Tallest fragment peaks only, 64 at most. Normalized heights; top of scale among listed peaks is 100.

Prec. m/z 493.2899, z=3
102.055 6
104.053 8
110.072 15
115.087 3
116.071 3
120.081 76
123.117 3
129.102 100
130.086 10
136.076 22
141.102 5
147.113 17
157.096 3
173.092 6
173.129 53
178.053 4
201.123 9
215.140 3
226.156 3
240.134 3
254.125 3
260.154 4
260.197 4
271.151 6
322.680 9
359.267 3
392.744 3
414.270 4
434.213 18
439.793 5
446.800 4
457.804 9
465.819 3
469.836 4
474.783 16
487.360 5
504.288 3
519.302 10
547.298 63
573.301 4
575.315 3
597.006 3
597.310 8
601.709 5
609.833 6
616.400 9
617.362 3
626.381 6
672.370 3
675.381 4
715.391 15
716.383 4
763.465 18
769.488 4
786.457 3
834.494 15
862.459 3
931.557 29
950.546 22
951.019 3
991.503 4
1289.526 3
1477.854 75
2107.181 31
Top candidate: NRYLPAFEKVLK (0.99)
Modifications: none
Molecular formula: C70H112N18O17
Calculated monoisotopic mass: 1476.8453 Da
Explained intensity: 66%
Bonds covered: 10 of 11
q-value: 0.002
Peak annotations:
102.055 6 Imm-E
104.053 8 unknown
110.072 15 unknown
115.087 3 unknown
116.071 3 unknown
120.081 76 Imm-F
123.117 3 unknown
129.102 100 y1-H2O
130.086 10 y1-NH3
136.076 22 Imm-Y
141.102 5 unknown
147.113 17 y1
157.096 3 unknown
173.092 6 unknown
173.129 53 unknown
178.053 4 unknown
201.123 9 unknown
215.140 3 unknown
226.156 3 unknown
240.134 3 unknown
254.125 3 b2-NH3
260.154 4 unknown
260.197 4 y2
271.151 6 b2
322.680 9 b5++
359.267 3 y3
392.744 3 unknown
414.270 4 unknown
434.213 18 b3
439.793 5 unknown
446.800 4 unknown
457.804 9 unknown
465.819 3 unknown
469.836 4 unknown
474.783 16 unknown
487.360 5 y4
504.288 3 unknown
519.302 10 a4
547.298 63 b4
573.301 4 internal PAFEK
575.315 3 unknown
597.006 3 unknown
597.310 8 unknown
601.709 5 unknown
609.833 6 b10++
616.400 9 y5
617.362 3 unknown
626.381 6 unknown
672.370 3 internal PAFEKV
675.381 4 unknown
715.391 15 b6
716.383 4 unknown
763.465 18 y6
769.488 4 unknown
786.457 3 unknown
834.494 15 y7
862.459 3 b7
931.557 29 y8
950.546 22 unknown
951.019 3 unknown
991.503 4 b8
1289.526 3 unknown
1477.854 75 parent
2107.181 31 unknown

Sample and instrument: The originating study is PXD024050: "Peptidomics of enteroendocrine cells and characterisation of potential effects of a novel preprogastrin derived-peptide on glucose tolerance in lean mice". The sample material stems from Mus musculus. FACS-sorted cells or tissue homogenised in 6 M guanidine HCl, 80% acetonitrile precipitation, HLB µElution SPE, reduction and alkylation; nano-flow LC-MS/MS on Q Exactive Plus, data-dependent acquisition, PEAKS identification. Protease: none.